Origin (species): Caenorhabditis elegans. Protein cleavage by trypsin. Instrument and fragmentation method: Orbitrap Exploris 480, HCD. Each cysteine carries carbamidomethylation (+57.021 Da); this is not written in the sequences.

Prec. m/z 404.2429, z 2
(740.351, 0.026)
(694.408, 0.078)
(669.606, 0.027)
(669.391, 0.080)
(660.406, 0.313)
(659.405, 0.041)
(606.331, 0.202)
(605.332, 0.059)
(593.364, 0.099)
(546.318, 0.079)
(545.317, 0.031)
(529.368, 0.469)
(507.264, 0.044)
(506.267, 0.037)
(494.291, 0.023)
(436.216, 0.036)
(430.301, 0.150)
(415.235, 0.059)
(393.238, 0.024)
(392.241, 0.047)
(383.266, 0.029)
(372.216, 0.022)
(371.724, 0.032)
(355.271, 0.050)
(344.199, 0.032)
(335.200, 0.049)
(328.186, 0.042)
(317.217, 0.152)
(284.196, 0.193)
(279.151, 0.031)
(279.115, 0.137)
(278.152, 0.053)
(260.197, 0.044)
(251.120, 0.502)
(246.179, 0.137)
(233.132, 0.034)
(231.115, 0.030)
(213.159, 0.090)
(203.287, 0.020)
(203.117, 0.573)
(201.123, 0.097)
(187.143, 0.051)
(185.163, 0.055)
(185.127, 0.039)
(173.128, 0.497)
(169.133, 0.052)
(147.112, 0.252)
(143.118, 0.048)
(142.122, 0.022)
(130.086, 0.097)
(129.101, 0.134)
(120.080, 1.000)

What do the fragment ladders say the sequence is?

The precursor appears at m/z 404.2429 with charge 2+; its neutral mass is 806.471 Da.

y series, C-terminal end first, starting from the mass of water plus a proton (19.018):
y1 147.112: +128.094 = K
y2 246.179: +99.067 = V
y3 317.217: +71.038 = A
y4 430.301: +113.084 = L/I
y5 529.368: +99.067 = V
y6 660.406: +131.038 = M
Last y ion to MH+: 147.07 = F

The sequence assigned to this spectrum is FMVLAVK, and its computed mass is 806.472 Da. Note that the steps do not separate L from I.

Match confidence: secure, 99%
Matched peaks: 120.080 [imm F]; 129.101 [y1-H2O]; 130.086 [y1-NH3]; 147.112 [y1]; 185.127 [int. LA]; 185.163 [int. VL-CO]; 213.159 [int. VL]; 231.115 [int. MV]; 246.179 [y2]; 251.120 [a2]; 279.115 [b2]; 284.196 [int. VLA]; 317.217 [y3]; 344.199 [int. MVL]; 383.266 [int. VLAV]; 415.235 [int. MVLA]; 430.301 [y4]; 529.368 [y5]; 660.406 [y6]